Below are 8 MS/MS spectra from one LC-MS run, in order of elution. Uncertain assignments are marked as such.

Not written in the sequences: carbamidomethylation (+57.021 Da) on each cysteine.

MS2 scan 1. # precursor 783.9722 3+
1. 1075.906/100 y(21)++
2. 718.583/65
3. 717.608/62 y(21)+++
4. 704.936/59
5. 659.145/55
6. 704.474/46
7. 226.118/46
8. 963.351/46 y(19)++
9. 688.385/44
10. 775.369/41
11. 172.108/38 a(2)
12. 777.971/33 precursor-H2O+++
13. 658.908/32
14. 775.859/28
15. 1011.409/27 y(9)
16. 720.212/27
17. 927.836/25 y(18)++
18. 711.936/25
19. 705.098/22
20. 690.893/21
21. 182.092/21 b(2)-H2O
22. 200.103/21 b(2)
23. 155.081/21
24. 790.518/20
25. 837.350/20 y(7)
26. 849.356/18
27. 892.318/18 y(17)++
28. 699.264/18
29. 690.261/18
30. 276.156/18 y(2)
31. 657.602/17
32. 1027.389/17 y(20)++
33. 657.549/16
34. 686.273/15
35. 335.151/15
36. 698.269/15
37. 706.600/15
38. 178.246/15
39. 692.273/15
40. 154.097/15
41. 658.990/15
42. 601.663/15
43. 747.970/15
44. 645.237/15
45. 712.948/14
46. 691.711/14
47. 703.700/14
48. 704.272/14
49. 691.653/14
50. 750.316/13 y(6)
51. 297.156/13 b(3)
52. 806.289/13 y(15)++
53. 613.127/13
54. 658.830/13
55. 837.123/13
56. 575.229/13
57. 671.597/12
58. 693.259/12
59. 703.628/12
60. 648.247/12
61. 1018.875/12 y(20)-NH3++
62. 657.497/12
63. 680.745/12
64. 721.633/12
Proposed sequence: QAPQAAGDSSSDSDSSSSEEEEK, carrying a sodium ion in place of a proton (+21.982 Da) at an undetermined site
Match confidence: low, 40%

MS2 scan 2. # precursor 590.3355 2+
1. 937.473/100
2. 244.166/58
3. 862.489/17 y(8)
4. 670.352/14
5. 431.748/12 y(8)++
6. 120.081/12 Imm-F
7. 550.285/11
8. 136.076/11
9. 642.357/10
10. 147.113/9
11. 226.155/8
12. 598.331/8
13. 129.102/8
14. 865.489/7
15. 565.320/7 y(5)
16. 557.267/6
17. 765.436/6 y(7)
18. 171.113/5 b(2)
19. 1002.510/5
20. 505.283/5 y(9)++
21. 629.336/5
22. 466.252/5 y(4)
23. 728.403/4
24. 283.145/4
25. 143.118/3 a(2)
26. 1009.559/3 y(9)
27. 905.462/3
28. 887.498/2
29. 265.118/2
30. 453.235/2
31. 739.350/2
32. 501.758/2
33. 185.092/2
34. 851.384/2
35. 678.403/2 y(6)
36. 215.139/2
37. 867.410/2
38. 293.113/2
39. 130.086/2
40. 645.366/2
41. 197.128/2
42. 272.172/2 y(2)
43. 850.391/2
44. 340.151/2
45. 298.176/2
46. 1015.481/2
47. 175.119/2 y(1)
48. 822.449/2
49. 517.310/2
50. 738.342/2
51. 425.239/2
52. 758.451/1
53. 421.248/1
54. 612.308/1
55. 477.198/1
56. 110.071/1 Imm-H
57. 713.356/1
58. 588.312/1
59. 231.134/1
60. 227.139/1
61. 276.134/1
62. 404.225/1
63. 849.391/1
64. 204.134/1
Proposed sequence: AVFPSIVGHPR
Match confidence: medium, 75%

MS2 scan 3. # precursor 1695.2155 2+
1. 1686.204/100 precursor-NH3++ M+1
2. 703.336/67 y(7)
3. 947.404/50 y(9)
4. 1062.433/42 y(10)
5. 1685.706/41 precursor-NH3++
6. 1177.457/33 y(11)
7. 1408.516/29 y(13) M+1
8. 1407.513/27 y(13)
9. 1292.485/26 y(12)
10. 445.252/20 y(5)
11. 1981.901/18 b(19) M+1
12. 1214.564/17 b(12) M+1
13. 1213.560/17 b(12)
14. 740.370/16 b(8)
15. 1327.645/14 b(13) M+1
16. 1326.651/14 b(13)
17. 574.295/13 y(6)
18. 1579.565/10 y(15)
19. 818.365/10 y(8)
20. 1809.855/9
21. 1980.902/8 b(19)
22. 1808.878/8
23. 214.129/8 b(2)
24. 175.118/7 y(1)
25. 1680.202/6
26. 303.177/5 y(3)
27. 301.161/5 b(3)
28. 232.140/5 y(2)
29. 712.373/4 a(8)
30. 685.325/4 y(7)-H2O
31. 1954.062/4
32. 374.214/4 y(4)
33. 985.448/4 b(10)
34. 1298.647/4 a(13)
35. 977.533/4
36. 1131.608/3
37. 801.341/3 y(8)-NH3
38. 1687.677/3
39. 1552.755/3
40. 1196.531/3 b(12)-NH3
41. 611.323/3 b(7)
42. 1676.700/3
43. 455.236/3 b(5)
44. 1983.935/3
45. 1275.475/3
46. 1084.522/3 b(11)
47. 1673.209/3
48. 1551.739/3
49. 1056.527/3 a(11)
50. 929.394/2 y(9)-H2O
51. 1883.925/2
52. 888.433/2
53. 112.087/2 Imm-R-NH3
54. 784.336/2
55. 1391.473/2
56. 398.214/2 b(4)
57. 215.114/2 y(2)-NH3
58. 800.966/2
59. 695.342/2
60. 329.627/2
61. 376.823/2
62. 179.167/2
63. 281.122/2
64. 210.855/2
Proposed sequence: RGSPGGVEMNVELPQQEGDDDDDEDEEAAAGR isolated at M+2
Match confidence: high, 98%
Formula: C133H207N41O61S; Monoisotopic mass: 3386.4077 Da; Matched intensity: 90%; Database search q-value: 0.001

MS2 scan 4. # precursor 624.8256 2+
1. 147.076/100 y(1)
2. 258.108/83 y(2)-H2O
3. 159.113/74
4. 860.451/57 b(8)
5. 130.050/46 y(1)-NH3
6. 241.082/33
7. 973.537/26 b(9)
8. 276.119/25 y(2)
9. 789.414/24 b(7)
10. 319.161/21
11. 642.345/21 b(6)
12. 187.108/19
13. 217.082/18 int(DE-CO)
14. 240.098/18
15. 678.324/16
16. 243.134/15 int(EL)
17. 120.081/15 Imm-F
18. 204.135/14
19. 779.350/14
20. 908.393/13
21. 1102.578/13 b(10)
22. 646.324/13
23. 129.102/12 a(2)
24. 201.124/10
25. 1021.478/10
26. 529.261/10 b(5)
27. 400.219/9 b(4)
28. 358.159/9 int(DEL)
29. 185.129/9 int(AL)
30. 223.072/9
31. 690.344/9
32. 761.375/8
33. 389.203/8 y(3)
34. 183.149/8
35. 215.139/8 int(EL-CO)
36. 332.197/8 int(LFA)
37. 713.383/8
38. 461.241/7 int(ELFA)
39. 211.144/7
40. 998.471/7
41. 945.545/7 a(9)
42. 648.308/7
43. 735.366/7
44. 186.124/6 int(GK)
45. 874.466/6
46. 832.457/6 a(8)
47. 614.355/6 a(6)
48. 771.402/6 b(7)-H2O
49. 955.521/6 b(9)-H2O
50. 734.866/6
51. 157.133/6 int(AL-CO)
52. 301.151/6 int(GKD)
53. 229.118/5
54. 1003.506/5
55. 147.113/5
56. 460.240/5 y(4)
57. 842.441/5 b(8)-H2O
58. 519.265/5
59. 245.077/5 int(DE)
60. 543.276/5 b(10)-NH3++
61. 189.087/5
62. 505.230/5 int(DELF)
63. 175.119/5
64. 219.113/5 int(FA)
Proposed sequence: VGKDELFALEQ
Match confidence: high, 99%
Formula: C56H89N13O19; Monoisotopic mass: 1247.6398 Da; Error: -2.5 ppm; Matched intensity: 62%; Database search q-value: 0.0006; Cleavage: one end was not made by the enzyme

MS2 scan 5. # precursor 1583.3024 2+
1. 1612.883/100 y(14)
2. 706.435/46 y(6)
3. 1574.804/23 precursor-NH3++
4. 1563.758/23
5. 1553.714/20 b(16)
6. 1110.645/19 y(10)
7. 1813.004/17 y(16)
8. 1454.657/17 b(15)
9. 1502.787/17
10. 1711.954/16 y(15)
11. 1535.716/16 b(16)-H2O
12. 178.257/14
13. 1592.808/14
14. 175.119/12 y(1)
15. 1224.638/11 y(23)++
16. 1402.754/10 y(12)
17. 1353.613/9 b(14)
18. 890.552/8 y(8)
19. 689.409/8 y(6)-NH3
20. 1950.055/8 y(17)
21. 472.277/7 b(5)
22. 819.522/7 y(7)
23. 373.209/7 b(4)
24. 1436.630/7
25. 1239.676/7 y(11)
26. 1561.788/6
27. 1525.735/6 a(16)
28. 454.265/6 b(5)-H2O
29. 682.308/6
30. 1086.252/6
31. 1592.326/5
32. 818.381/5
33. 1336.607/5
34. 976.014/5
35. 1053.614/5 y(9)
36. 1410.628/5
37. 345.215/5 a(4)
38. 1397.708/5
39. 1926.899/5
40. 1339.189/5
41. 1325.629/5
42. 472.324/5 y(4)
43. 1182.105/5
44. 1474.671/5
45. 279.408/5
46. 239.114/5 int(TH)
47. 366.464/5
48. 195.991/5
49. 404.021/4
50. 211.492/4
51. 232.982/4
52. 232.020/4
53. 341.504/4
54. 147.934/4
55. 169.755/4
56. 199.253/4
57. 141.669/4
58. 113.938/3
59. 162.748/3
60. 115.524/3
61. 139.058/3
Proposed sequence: TTGIVMDSGD(-h2o)GVTHTVPIYEGYALPHAILR
Match confidence: very low, 35%
Not ruled out: TTGIVMDSGDGVT(-h2o)HTVPIYEGYALPHAILR (very low, 25%); TTGIVMDS(-h2o)GDGVTHTVPIYEGYALPHAILR (very low, 25%)

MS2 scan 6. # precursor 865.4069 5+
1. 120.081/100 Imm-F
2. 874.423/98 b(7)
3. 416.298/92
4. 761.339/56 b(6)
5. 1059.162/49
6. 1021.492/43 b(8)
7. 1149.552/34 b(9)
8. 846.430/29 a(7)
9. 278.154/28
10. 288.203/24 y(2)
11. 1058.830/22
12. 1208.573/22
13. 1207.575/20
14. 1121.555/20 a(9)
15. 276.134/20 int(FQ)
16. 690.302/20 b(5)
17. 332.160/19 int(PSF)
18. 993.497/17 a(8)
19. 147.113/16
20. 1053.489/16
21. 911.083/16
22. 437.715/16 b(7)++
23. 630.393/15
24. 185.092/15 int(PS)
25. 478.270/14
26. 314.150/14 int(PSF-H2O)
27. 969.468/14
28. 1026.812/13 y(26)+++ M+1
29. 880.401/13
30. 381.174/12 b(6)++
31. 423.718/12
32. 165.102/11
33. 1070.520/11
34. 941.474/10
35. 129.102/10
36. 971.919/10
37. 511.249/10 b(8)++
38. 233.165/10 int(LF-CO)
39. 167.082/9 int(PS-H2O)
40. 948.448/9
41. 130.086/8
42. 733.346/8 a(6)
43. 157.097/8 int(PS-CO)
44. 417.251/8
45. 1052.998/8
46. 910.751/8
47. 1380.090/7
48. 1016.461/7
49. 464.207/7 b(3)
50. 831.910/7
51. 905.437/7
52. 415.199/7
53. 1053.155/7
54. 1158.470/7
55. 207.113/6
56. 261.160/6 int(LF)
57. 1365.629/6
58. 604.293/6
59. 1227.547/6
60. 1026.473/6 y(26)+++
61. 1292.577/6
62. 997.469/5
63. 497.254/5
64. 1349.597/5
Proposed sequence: FRCPEALFQPSFLGMESCGIHE(me)TTFNSIM(ox)KCDVDIR
Match confidence: very low, 15%
Not ruled out: FRCPEALFQPSFLGME(me)SCGIHETTFNSIM(ox)KCDVDIR (very low, 15%)

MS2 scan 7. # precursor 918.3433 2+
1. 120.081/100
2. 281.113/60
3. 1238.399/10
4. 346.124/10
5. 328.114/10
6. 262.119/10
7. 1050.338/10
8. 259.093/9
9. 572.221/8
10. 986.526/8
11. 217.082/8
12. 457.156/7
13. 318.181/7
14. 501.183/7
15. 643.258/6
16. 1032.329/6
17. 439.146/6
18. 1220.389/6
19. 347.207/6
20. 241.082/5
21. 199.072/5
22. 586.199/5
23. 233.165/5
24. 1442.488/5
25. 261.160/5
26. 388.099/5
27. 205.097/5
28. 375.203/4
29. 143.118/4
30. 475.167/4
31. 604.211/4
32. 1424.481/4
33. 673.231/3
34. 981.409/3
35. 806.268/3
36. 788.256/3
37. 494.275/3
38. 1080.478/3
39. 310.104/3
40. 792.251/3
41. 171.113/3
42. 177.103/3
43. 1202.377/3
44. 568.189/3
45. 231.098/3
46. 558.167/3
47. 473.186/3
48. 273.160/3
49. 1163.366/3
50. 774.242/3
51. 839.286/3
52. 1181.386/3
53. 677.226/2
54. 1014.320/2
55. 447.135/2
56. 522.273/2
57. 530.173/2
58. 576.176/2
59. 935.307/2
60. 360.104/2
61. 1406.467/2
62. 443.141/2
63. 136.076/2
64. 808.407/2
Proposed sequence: unassigned

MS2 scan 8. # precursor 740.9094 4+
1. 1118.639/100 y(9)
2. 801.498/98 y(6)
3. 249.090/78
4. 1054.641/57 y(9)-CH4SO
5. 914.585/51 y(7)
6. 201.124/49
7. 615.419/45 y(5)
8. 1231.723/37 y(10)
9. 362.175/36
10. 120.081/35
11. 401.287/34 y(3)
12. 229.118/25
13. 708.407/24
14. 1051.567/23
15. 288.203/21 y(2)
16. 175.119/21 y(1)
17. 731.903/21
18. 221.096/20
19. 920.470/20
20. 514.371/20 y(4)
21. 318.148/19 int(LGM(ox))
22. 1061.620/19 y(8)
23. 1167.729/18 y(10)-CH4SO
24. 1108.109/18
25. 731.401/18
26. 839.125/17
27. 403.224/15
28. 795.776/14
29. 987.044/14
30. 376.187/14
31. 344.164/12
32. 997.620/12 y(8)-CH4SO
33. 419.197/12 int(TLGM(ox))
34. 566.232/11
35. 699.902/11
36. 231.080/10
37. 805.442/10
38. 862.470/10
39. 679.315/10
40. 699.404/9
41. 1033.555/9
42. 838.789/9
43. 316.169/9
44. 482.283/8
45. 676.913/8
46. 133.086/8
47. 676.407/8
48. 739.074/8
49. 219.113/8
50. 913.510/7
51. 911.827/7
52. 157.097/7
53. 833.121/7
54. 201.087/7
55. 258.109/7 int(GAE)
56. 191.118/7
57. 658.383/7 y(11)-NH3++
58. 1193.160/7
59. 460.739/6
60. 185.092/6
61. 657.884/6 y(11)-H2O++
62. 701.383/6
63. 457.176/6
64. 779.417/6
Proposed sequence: LVSIGAEEIVDGNAKMTLGM(ox)IWTIILR isolated at M+1
Match confidence: fairly high, 85%
Formula: C132H223N33O39S2; Monoisotopic mass: 2958.5922 Da; Matched intensity: 46%; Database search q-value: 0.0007

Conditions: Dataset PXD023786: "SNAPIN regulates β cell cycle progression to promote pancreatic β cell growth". Sample source (organism): Mus musculus. Experimental condition: strain: Min6; material: pancreatic beta cell line cells; treatment: anti-Flag pull-down; extract: Flag immunoprecipitation eluate. Enzyme: trypsin. The spectra come from Orbitrap Fusion Lumos, and fragmentation was by HCD.